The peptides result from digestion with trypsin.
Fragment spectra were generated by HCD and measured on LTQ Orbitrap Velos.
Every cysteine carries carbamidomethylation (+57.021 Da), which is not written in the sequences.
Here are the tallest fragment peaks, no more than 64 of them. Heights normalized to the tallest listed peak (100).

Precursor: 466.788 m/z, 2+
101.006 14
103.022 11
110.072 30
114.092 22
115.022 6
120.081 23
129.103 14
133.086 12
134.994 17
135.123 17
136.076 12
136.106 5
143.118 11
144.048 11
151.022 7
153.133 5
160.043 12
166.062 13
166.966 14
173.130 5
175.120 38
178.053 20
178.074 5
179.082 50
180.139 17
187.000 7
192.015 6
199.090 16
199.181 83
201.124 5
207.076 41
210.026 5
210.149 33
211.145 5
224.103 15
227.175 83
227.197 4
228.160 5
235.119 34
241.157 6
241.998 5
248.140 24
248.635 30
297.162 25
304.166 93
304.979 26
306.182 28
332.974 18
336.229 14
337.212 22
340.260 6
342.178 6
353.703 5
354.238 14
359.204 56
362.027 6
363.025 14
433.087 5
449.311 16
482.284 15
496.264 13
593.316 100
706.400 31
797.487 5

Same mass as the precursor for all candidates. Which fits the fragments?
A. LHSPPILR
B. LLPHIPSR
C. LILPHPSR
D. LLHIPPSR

LILPHPSR, candidate C.

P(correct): 99%
Fragment annotation:
110.072  H immonium
175.120  y1
199.181  a2
227.175  b2
248.635  y4^2+
297.162  y5^2+
340.260  b3
342.178  y3-NH3
353.703  y6^2+
359.204  y3
496.264  y4
593.316  y5
706.400  y6